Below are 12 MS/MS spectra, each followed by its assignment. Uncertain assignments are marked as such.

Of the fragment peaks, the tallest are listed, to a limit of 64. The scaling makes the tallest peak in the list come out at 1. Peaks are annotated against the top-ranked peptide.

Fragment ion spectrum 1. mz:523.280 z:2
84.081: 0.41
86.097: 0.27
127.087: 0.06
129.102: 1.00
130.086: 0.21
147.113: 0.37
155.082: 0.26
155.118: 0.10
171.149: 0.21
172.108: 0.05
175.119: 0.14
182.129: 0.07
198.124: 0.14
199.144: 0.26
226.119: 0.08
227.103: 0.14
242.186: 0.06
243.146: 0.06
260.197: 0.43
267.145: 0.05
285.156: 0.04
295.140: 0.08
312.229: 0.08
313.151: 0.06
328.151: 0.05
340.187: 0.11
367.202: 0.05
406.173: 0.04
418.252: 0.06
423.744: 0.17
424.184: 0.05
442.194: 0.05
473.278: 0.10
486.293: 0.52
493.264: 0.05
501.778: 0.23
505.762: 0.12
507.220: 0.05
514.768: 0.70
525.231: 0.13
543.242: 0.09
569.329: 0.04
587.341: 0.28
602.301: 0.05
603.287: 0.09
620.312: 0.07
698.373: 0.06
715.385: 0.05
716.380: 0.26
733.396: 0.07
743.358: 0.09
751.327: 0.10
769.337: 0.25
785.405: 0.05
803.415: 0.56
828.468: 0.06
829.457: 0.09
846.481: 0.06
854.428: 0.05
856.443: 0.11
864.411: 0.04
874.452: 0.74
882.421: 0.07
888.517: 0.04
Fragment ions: -
Peptide candidates: none found

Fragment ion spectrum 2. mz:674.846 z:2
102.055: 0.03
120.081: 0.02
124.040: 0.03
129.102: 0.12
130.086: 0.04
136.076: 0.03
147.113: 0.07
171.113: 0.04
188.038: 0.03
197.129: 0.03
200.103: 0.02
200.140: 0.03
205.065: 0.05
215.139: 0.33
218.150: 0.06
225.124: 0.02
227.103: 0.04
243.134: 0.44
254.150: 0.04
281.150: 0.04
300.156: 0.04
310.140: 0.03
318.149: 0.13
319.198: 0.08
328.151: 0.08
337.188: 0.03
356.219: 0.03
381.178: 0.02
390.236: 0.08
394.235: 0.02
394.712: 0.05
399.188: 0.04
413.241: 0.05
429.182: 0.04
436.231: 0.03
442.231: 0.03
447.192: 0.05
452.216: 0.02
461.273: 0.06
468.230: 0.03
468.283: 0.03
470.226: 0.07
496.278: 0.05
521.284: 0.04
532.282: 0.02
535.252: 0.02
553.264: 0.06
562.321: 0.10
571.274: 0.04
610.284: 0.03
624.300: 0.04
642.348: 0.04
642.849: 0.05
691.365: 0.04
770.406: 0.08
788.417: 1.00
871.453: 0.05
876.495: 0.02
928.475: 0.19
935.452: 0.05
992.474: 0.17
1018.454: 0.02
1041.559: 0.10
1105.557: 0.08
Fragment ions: 147.11 is y1 +K; 218.15 is y2 +A; 319.20 is y3 +T; 390.24 is y4 +A; 461.27 is y5 +A; 562.32 is y6 +T; 691.37 is y7 +E; 788.42 is y8 +P; 394.71 is y8++; 935.45 is y9 +M(ox); 468.23 is y9++; 992.47 is y10 +G; 1105.56 is y11 +L; 243.13 is b2 +LE; 356.22 is b3 +L; 413.24 is b4 +G; 129.10 is y1-H2O; 130.09 is y1-NH3; 200.14 is y2-H2O; 770.41 is y8-H2O; 871.45 is y9-CH4SO; 436.23 is y9-CH4SO++; 928.48 is y10-CH4SO; 1041.56 is y11-CH4SO; 225.12 is b2-H2O; 496.28 is b5-CH4SO; 215.14 is a2; 642.35 is parent-CH4SO++; 171.11 is int. LG; 205.07 is int. GM(ox); 227.10 is int. PE; 300.16 is int. ELG; 310.14 is int. PET-H2O; 318.15 is int. LGM(ox); 328.15 is int. PET; 399.19 is int. PETA; 447.19 is int. ELGM(ox); 470.23 is int. PETAA; 571.27 is int. PETAAT; 102.06 is Imm-E; 642.85 is parent-CH4SO++ 13C
Peptide candidates: {"LELGM(ox)PETAATAK as its M+1 isotope": "99%"}

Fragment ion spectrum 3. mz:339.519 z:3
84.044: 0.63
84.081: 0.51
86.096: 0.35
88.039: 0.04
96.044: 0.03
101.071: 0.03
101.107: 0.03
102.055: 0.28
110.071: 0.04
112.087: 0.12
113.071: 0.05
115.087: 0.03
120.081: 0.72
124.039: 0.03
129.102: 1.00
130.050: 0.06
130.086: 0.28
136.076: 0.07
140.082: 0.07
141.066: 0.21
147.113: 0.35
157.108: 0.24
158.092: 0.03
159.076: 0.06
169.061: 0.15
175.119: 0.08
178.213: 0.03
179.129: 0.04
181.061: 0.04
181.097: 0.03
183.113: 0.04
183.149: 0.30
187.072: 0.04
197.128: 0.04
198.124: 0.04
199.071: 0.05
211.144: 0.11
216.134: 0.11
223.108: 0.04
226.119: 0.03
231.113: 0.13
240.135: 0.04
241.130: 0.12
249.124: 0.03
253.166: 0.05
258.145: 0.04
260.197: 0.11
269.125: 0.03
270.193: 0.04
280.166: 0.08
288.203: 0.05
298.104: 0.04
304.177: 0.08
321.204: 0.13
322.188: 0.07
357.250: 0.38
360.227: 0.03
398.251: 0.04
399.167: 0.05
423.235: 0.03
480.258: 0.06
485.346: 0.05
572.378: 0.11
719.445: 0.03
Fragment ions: 147.11 is y1 +K; 260.20 is y2 +I; 357.25 is y3 +P; 179.13 is y3++; 485.35 is y4 +K; 572.38 is y5 +S; 719.45 is y6 +F; 360.23 is y6++; 169.06 is b2 +(pyro)-EG; 298.10 is b3 +E; 129.10 is y1-H2O; 130.09 is y1-NH3; 84.04 is a1; 141.07 is a2; 159.08 is int. GE-CO; 183.15 is int. PI-CO; 187.07 is int. GE; 198.12 is int. SK-H2O; 211.14 is int. PI; 216.13 is int. SK; 84.08 is Imm-K-NH3; 86.10 is Imm-L/I; 101.11 is Imm-K; 102.06 is Imm-E; 120.08 is Imm-F
Peptide candidates: {"(pyro)-EGEFSKPIK": "99%"}

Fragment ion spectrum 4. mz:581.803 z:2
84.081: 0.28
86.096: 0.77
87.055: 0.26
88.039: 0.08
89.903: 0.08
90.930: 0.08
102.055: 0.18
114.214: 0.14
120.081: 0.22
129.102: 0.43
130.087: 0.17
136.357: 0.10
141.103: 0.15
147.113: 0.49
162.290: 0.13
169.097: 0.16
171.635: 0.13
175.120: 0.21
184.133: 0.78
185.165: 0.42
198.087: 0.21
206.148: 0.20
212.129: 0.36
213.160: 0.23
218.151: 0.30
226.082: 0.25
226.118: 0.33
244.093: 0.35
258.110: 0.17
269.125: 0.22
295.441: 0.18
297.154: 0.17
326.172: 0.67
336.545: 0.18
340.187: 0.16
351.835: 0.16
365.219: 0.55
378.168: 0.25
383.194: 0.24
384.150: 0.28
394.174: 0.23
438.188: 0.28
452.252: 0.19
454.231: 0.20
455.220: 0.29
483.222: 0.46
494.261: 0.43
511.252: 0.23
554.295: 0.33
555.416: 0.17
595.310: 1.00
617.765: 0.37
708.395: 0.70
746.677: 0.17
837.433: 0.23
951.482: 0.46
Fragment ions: -
Peptide candidates: no reliable match

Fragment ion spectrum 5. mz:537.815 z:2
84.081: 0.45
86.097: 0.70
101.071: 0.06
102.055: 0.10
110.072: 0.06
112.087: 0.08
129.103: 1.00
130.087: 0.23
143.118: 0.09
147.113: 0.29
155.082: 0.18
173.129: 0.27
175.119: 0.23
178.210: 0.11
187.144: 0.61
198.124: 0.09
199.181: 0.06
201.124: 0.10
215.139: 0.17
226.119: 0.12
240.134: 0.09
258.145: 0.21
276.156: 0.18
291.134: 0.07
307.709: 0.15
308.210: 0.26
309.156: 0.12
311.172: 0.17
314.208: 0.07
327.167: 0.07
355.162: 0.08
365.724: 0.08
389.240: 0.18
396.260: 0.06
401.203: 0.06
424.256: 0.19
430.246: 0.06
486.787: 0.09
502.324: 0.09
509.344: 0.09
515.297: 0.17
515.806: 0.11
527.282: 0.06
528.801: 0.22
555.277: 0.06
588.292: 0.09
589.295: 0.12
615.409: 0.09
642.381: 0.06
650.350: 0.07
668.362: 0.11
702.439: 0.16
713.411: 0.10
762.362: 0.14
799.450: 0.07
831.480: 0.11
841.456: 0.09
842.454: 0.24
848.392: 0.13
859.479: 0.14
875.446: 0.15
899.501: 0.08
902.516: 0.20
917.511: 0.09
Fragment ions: 147.11 is y1 +K; 276.16 is y2 +E; 389.24 is y3 +I; 502.32 is y4 +L; 615.41 is y5 +I; 308.21 is y5++; 831.48 is y7 +SE; 129.10 is y1-H2O; 130.09 is y1-NH3; 258.15 is y2-H2O; 215.14 is a2; 528.80 is parent-NH3++; 84.08 is Imm-K-NH3; 86.10 is Imm-L/I; 102.06 is Imm-E
Peptide candidates: {"(ac)-ISSEILIEK as its M+1 isotope": "90%"}

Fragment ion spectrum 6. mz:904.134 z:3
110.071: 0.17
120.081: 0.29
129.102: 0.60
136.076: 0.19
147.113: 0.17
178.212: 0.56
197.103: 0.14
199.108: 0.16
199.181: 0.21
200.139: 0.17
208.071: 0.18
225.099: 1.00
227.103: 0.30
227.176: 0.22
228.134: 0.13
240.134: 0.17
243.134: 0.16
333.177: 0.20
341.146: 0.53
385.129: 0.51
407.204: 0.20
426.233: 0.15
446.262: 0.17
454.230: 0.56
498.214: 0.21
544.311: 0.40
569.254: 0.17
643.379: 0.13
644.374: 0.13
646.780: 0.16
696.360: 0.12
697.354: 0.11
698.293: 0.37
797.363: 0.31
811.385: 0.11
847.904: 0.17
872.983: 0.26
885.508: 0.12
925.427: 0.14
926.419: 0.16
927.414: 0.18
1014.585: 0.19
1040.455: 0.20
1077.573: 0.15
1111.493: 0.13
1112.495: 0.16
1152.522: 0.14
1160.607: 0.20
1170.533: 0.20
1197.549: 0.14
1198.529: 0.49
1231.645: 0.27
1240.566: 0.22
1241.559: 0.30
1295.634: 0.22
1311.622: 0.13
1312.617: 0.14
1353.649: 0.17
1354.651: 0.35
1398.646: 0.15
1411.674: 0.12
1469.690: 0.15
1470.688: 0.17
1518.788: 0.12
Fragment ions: 147.11 is y1 +K; 333.18 is y3 +GE; 446.26 is y4 +I; 696.36 is y6 +SY; 811.39 is y7 +D; 925.43 is y8 +N; 1040.46 is y9 +N(deam); 1111.49 is y10 +A; 1198.53 is y11 +S; 1398.65 is y13 +SI; 1469.69 is y14 +A; 1014.59 is b9; 129.10 is y1-H2O; 136.08 is Imm-Y; 1112.50 is y10 13C; 1470.69 is y14 13C
Peptide candidates: {"KITTKEEIAQVASISAN(deam)NDSYIGEK": "60%", "KITTKEEIAQVASISANN(deam)DSYIGEK": "35%"}
The peaks do not settle the modification site.

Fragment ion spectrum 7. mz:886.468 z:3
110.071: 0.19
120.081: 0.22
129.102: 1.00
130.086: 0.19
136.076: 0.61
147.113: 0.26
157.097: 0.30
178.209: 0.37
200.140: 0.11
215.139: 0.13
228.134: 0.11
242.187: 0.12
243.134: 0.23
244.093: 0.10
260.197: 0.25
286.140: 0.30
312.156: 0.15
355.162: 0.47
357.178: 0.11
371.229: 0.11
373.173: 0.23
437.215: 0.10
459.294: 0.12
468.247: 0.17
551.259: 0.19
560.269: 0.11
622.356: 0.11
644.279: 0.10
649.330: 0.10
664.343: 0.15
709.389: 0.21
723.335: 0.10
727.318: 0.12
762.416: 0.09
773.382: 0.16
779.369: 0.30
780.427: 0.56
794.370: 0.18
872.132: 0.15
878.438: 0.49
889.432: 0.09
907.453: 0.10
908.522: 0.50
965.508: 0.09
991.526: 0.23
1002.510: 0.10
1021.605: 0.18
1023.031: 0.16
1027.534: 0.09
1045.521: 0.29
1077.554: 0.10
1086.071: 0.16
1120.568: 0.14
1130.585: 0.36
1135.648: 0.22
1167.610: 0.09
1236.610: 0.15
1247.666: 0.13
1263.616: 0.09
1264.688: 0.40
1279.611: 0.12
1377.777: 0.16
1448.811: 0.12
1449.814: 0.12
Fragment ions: -
Peptide candidates: no confident match

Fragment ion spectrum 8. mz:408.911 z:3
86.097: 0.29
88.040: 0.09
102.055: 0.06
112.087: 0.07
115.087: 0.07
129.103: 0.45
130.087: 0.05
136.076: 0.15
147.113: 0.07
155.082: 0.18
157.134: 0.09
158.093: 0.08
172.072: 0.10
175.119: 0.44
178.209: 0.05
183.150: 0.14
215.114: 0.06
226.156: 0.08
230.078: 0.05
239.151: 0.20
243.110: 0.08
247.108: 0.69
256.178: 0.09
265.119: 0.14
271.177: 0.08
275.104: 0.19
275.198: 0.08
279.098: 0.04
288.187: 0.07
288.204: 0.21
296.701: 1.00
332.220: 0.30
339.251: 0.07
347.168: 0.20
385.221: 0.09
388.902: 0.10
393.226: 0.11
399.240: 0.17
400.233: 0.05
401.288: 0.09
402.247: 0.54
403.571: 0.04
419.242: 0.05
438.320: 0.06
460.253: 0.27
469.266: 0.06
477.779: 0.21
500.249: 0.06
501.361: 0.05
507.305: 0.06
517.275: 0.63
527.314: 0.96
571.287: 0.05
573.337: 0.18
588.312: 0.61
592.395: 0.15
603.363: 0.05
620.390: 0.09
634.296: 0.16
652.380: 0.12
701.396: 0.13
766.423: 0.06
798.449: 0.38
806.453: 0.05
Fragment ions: -
Peptide candidates: unidentified

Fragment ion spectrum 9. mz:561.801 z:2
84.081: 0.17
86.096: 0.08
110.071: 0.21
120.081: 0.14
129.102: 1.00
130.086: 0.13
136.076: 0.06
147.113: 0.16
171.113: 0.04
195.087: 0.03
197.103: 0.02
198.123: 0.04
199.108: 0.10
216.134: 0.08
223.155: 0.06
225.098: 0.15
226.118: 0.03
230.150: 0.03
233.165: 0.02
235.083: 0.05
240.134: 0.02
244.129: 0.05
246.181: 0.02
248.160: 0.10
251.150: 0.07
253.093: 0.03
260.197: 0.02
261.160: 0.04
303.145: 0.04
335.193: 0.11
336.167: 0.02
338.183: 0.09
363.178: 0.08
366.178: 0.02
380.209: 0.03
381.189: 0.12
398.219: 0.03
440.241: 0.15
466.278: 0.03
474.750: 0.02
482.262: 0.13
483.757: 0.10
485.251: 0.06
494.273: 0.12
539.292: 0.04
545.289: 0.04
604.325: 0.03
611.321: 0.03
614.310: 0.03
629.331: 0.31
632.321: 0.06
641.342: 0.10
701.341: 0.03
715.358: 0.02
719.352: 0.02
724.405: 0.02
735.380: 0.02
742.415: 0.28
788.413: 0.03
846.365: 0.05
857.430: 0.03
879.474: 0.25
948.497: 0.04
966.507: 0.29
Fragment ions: -
Peptide candidates: no peptide assigned

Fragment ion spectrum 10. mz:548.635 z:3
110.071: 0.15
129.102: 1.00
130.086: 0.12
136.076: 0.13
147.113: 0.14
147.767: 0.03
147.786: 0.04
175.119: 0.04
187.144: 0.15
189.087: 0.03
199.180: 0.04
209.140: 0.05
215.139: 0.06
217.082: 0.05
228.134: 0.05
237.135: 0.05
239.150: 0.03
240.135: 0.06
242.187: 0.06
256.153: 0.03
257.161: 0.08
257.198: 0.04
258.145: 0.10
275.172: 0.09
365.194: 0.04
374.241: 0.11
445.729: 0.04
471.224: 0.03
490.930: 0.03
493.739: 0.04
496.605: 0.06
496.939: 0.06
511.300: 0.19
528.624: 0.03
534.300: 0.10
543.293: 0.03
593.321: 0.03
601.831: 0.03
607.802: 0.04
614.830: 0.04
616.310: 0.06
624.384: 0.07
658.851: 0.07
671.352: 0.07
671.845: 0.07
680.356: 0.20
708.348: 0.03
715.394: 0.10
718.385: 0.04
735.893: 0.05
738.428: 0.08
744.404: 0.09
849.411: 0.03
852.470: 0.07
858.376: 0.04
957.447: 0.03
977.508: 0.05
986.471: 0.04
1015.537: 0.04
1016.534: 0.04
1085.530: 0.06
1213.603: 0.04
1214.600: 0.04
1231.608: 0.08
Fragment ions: 147.11 is y1 +K; 275.17 is y2 +Q; 374.24 is y3 +V; 511.30 is y4 +H; 256.15 is y4++; 624.38 is y5 +L; 738.43 is y6 +N; 852.47 is y7 +N; 1015.54 is y8 +Y; 1231.61 is y10 +SE; 616.31 is y10++; 680.36 is y11++ +K; 744.40 is y12++ +K; 496.61 is y12+++; 129.10 is y1-H2O; 130.09 is y1-NH3; 257.16 is y2-H2O; 258.15 is y2-NH3; 1213.60 is y10-H2O; 671.35 is y11-H2O++; 671.85 is y11-NH3++; 735.89 is y12-NH3++; 189.09 is int. SE-CO; 209.14 is int. HV-CO; 217.08 is int. SE; 228.13 is int. NL; 237.14 is int. HV; 257.20 is int. KK; 365.19 is int. NLH; 110.07 is Imm-H; 136.08 is Imm-Y; 496.94 is y12+++ 13C; 1016.53 is y8 13C; 1214.60 is y10-H2O 13C
Peptide candidates: {"(ac)-IKKSEYNNLHVQK as its M+1 isotope": "99%"}

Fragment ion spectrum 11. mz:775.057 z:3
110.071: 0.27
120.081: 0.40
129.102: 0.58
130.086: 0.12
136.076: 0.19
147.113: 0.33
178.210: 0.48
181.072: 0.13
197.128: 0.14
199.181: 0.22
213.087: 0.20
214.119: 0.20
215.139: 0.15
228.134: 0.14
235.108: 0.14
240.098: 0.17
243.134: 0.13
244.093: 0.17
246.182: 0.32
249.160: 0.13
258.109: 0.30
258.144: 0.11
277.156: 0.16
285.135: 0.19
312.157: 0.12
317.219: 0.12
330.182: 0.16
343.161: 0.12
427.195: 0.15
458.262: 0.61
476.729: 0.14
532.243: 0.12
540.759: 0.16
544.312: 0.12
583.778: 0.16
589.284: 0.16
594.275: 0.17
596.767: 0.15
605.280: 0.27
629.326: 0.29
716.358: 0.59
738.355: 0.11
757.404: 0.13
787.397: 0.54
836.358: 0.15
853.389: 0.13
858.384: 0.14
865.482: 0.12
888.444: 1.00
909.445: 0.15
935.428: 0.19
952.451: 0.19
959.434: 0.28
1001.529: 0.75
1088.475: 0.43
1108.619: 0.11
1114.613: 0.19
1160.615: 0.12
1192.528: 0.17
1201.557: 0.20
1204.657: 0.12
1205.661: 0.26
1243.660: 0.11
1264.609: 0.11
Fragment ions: 147.11 is y1 +K; 246.18 is y2 +V; 458.26 is y4 +PD; 629.33 is y6 +GN; 716.36 is y7 +S; 787.40 is y8 +A; 888.44 is y9 +T; 1001.53 is y10 +L; 1114.61 is y11 +I; 1243.66 is y12 +E; 738.36 is b6; 427.20 is b7++ +D; 952.45 is b8 +V; 476.73 is b8++; 540.76 is b9++ +Q; 605.28 is b10++ +E; 129.10 is y1-H2O; 130.09 is y1-NH3; 836.36 is b7-NH3; 935.43 is b8-NH3; 532.24 is b9-NH3++; 1192.53 is b10-NH3; 596.77 is b10-NH3++; 197.13 is int. LT-H2O; 213.09 is int. PD; 215.14 is int. LT; 228.13 is int. VQ; 240.10 is int. QE-H2O; 243.13 is int. EI; 258.11 is int. QE; 312.16 is int. PDV; 343.16 is int. DVQ; 110.07 is Imm-H
Peptide candidates: {"(ac)-HSKDVQ(deam)DVQEILTASGNPDVK": "90%"}

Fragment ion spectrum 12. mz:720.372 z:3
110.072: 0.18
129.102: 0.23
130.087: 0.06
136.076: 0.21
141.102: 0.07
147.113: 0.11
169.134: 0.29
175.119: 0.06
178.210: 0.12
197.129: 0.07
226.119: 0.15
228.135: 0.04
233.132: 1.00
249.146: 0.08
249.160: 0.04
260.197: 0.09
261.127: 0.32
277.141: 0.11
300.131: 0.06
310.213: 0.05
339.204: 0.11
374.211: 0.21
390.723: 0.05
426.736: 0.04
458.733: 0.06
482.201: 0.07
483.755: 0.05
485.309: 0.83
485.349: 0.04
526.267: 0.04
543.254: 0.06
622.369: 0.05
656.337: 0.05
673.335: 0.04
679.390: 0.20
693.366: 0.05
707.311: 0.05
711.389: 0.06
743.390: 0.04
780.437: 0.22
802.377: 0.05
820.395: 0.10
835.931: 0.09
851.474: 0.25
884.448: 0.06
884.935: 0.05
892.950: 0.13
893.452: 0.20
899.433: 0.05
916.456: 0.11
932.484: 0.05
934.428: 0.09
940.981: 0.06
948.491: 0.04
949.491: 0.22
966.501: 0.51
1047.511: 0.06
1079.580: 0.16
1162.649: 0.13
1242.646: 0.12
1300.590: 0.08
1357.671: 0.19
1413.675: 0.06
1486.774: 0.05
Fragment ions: 147.11 is y1 +K; 260.20 is y2 +L; 485.31 is y4 +PQ; 622.37 is y5 +H; 679.39 is y6 +G; 780.44 is y7 +T; 390.72 is y7++; 851.47 is y8 +A; 966.50 is y9 +D; 483.76 is y9++; 1079.58 is y10 +L; 1242.65 is y11 +Y; 1357.67 is y12 +D; 743.39 is y13++ +K; 835.93 is y15++ +GQ; 892.95 is y16++ +N; 949.49 is y17++ +I; 261.13 is b2 +M(ox)I; 374.21 is b3 +I; 673.34 is b6 +NGQ; 916.46 is b8 +KD; 458.73 is b8++; 129.10 is y1-H2O; 130.09 is y1-NH3; 948.49 is y9-H2O; 197.13 is b2-CH4SO; 310.21 is b3-CH4SO; 899.43 is b8-NH3; 233.13 is a2; 226.12 is int. PQ; 228.14 is int. IN; 300.13 is int. NGQ; 339.20 is int. PQL; 110.07 is Imm-H; 136.08 is Imm-Y; 893.45 is y16++ 13C
Peptide candidates: {"M(ox)IINGQKDYLDATGHPQLK as its M+1 isotope": "99%"}

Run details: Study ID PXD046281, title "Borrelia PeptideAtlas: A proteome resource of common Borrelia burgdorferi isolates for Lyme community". The sample is from Borreliella burgdorferi. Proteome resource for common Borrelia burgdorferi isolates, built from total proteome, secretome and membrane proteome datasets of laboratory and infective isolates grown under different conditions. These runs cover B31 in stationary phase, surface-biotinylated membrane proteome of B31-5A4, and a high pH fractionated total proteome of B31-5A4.